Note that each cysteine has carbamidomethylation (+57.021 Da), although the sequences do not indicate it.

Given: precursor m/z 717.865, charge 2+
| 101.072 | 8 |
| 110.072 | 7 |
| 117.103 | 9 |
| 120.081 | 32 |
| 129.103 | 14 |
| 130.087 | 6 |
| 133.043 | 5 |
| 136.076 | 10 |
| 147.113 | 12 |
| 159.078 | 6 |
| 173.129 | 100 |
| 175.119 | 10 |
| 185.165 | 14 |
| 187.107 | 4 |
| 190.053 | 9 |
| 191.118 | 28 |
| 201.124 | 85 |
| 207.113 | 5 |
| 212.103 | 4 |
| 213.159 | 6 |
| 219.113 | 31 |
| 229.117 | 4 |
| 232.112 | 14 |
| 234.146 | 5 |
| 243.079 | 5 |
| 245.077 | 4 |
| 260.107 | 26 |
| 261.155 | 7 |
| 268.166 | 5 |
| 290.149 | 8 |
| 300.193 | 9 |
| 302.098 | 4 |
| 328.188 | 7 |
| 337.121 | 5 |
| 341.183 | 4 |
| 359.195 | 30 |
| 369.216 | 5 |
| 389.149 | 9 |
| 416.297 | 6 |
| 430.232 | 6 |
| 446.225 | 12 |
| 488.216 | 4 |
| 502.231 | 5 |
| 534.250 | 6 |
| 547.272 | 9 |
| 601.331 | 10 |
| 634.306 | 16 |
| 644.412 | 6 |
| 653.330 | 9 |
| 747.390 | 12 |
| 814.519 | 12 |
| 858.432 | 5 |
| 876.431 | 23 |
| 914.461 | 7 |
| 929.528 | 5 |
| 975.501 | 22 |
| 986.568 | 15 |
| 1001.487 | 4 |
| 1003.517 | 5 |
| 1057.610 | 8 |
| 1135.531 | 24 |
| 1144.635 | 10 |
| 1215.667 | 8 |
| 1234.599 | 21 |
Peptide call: TVVCVELSTSPDK - 99%
Calculated mass: 1433.7072 Da | Matched intensity: 56% | Bond coverage: 10 of 12 | Species: Caenorhabditis elegans | Observed mass: 1433.715 Da | Order not fixed by the main ion series: T1-V2, P11-D12
Fragment ions: {"y1-H2O": 129.103, "y1-NH3": 130.087, "C(cam) immonium": 133.043, "y1": 147.113, "a2": 173.129, "b2": 201.124, "int(VE)": 229.117, "int(VC-CO)": 232.112, "int(VC)": 260.107, "b3": 300.193, "y3-H2O": 341.183, "y3": 359.195, "int(CVE)": 389.149, "y4": 446.225, "int(VCVE)": 488.216, "int(CVEL)": 502.231, "y5": 547.272, "y6": 634.306, "y7": 747.390, "y8": 876.431, "y9": 975.501, "y10": 1135.531, "y11": 1234.599}
Probably co-isolated: AFASAGDGLVELRK [z=2] - b2 219.113, b3 290.149, y3 416.297, y5 644.412, y7 814.519, y9 986.568, y11 1144.635, y12 1215.667

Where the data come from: Species in the dataset: Caenorhabditis elegans and Homo sapiens. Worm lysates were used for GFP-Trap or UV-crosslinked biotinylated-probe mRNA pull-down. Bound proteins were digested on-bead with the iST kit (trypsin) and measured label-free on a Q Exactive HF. Proteins were cut into peptides with trypsin. Which instrument and fragmentation? Q Exactive HF and HCD.